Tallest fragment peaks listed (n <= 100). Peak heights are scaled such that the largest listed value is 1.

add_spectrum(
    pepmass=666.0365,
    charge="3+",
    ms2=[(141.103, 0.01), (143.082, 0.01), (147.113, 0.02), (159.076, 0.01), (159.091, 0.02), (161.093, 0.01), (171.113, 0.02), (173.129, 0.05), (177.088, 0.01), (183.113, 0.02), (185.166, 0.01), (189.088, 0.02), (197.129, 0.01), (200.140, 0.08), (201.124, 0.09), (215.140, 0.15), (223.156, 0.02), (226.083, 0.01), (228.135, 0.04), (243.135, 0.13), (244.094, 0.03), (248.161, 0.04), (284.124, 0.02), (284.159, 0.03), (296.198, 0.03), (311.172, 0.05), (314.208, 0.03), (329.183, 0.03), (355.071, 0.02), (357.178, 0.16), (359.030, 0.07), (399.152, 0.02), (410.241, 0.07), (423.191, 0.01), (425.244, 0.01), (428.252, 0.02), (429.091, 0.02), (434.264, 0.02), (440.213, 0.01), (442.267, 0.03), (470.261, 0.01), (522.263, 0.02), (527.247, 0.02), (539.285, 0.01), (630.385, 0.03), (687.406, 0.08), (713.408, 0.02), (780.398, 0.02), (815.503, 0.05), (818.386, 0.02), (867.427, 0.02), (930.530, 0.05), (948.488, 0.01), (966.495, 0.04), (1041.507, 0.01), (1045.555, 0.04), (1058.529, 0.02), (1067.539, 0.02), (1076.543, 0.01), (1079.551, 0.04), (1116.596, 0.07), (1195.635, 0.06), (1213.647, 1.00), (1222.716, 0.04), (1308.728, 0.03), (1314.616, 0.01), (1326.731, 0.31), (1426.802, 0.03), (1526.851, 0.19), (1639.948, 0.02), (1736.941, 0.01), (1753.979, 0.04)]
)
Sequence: LENITVLPADDKGPVSVTK
Assignment confidence: 0.99
Theoretical neutral mass: 1995.0888 Da; Intensity explained: 80%; Backbone bonds with an ion: 15 of 18; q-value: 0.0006; Protein: Valine--tRNA ligase (valS, A0A7H8UDD4)
Ions assigned: y_1 147.113, y_2 248.161, y_4 434.264, y_6 630.385, y_7 687.406, y_8 815.503, y_9 930.530, y_10 1045.555, y_11 1116.596, y_12 1213.647, y_13 1326.731, y_14(2+) 713.408, y_15 1526.851, y_17 1753.979, b_2 243.135, b_3 357.178, b_4 470.261, y_12-H2O 1195.635, y_13-H2O 1308.728, y_17-NH3 1736.941, a_2 215.140, a_3 329.183, a_4 442.267, internal TV-CO 173.129, internal TV-H2O 183.113, internal PV 197.129, internal NI-CO 200.140, internal TV 201.124, internal EN-H2O 226.083, internal NI 228.135, internal EN 244.094, internal PAD 284.124, internal ITV-H2O 296.198, internal ITV 314.208, internal PADD 399.152, internal NITV 428.252, internal PADDK 527.247

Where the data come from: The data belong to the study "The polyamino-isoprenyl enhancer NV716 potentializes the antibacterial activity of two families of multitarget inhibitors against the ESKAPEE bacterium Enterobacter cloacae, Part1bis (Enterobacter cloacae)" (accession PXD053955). The biological material was derived from Enterobacter cloacae. The sample: strain: ATCC 23355; material: cell lysate; extract: streptavidin enrichment of click-labelled proteins. Proteolytic enzyme: trypsin. Spectrometer: Q Exactive Plus. Fragment peaks have been charge-reduced to 1+ wherever their charge could be determined.